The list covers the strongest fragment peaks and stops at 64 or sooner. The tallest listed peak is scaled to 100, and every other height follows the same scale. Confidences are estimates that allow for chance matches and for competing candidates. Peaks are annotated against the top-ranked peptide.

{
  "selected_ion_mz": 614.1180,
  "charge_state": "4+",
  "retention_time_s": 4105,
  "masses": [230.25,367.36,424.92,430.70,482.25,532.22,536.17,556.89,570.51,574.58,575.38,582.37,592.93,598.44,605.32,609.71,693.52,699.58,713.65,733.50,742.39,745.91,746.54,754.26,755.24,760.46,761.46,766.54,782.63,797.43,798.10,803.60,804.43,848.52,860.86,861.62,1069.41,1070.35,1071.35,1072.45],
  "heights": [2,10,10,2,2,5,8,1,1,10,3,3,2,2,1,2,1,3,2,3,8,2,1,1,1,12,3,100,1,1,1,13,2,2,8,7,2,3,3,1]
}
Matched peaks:
733.50,y2+ +K(tmt)K(tmt)
367.36,y2++
848.52,y3+ +D
424.92,y3++
532.22,y8+++
803.60,b9++
536.17,b9+++
860.86,b10++ +D
574.58,b10+++
Proposed peptide: (tmt)-GK(tmt)SESGK(tmt)EDDK(tmt)K(tmt), 0.99
Modifications: a TMT 6/10/11-plex tag on the N-terminus, a TMT 6/10/11-plex tag on K2, a TMT 6/10/11-plex tag on K7, a TMT 6/10/11-plex tag on K11 and a TMT 6/10/11-plex tag on K12
Molecular formula: C92[13C]20H190N21[15N]5O33
Calculated monoisotopic mass: 2452.4511 Da
Precursor mass error: -3.4 ppm
Explained intensity: 28%
Bonds covered: 3 of 11
Protein match: Translocation protein SEC62 (Sec62, Q7TP42)
Measured neutral mass: 2452.443 Da
Order taken from the database: G1-E4, S5-D9

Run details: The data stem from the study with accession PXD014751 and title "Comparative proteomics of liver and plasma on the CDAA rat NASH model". The sample originates from Rattus norvegicus. Rats were fed a choline-deficient L-amino acid-defined (CDAA) diet with cholesterol to induce NASH or a choline-supplemented (CSAA) control diet, and liver and plasma were profiled by TMT proteomics at 12 weeks to find fibrosis-predictive plasma biomarkers. Healthy and diseased animals were distributed equally across TMT plexes, and the results were integrated with liver RNA-Seq and histology. Recorded for this sample: strain: Han Wistar (RjHan:WI); time: 12 weeks on diet; diet: CDAA and CSAA animals mixed in one TMT plex. Digestion: trypsin. How were the spectra acquired? On Orbitrap Fusion Lumos, using CID. Expect fragment mass errors of up to 0.5 m/z.